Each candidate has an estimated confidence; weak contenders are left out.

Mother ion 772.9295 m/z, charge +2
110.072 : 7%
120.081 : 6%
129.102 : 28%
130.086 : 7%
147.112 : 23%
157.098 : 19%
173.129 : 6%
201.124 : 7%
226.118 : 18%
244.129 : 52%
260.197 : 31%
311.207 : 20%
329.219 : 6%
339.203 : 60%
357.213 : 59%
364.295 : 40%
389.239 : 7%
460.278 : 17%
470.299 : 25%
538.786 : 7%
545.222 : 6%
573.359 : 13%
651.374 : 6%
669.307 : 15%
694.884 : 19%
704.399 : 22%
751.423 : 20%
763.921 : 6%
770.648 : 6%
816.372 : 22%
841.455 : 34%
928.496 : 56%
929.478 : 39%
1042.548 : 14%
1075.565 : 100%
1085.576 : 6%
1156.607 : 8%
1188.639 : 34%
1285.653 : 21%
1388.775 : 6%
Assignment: (carb)-LSLIFSHMLAEIK, 50%; alternatively (carb)-LSLIFSHMLAELK, 50%
Explained peaks for the leading candidate: imm H at 110.07 | imm F at 120.08 | a1 at 129.10 | y1-NH3 at 130.09 | y1 at 147.11 | b1 at 157.10 | internal SL-CO at 173.13 | internal SL at 201.12 | b2-H2O at 226.12 | b2 at 244.13 | y2 at 260.20 | a3 at 329.22 | b3-H2O at 339.20 | b3 at 357.21 | y3 at 389.24 | y4 at 460.28 | b4 at 470.30 | y5 at 573.36 | y11²⁺ at 651.37 | y12²⁺ at 694.88 | b6 at 704.40 | precursor-H2O²⁺ at 763.92 | b7 at 841.46 | y8 at 928.50 | y9 at 1075.57 | b9 at 1085.58 | b10 at 1156.61 | y10 at 1188.64 | b11 at 1285.65 | y12 at 1388.78

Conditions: Sample organism: Homo sapiens. Sample conditions: strain: U2OS; extract: His10-SUMO-2 conjugate purification (denaturing). The digestion used trypsin. Peptide fragmentation: HCD.